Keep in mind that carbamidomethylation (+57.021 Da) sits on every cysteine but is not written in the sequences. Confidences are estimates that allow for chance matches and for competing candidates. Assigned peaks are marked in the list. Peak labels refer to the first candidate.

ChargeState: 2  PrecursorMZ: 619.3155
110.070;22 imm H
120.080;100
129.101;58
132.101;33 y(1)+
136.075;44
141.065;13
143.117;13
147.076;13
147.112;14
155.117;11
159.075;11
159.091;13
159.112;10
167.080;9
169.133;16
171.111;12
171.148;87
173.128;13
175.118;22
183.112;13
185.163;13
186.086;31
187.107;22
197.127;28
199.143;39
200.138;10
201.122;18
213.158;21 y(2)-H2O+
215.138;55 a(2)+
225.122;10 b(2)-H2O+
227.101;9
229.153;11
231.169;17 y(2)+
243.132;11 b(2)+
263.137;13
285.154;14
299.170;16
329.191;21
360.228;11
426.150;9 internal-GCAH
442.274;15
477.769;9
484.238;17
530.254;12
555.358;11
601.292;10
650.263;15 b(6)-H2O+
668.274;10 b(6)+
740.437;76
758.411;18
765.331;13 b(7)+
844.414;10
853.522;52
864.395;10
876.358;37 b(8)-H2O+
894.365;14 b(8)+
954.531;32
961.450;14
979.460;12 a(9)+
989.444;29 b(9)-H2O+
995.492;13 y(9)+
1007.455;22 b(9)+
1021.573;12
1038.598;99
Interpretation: ELGCAHPEIVL
Confidence: 0.99
Calculated mass: 1236.6173 Da; Error: -0.7 ppm; Intensity explained: 23%; Bonds covered: 6 of 10; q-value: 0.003; Measured neutral mass: 1236.616 Da; Stretches of unproven order: E1-L2, G3-H6

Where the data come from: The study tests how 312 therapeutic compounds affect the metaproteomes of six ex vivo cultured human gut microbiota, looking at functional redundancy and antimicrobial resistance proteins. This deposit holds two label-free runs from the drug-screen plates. Ex vivo fecal microbiota cultured with drugs; proteins trypsin-digested; label-free nanoLC-MS/MS on C18 tip column, 1 h gradient, Orbitrap Exploris 480, DDA top-15 HCD. The digestion used trypsin. The instrument was Orbitrap Exploris 480, and the fragmentation method was HCD.